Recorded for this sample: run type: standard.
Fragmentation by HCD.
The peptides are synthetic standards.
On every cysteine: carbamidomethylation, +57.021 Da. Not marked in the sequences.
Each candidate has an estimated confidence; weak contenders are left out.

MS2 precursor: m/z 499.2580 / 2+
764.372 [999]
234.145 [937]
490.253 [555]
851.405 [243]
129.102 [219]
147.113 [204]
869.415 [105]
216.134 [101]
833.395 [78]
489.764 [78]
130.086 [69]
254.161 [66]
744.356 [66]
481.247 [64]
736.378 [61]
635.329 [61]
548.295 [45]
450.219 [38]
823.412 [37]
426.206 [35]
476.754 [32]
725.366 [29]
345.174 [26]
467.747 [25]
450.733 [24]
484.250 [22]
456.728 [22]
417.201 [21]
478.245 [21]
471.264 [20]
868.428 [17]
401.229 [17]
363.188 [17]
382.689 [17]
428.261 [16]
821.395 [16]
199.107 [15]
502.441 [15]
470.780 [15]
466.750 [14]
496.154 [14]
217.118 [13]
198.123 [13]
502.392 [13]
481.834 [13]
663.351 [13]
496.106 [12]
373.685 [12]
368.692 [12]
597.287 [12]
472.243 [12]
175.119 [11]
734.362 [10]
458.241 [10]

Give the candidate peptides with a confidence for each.
PRFFSESK
Confidence in the match: high
Also possible: -

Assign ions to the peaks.
764.372 (b6), 234.145 (y2), 490.253 (prec-18^2+), 851.405 (b7), 129.102 (y1-18), 147.113 (y1), 216.134 (y2-18), 833.395 (b7-18), 130.086 (y1-17), 254.161 (b2), 744.356 (y6), 736.378 (a6), 635.329 (b5), 548.295 (b4), 450.219 (y4), 823.412 (a7), 426.206 (b7^2+), 345.174 (y3-18), 450.733 (y7^2+), 417.201 (b7-18^2+), 401.229 (b3), 363.188 (y3), 382.689 (b6^2+), 217.118 (y2-17), 373.685 (b6-18^2+), 597.287 (y5)

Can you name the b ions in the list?
b2, b3, b4, b5, b6 and b7.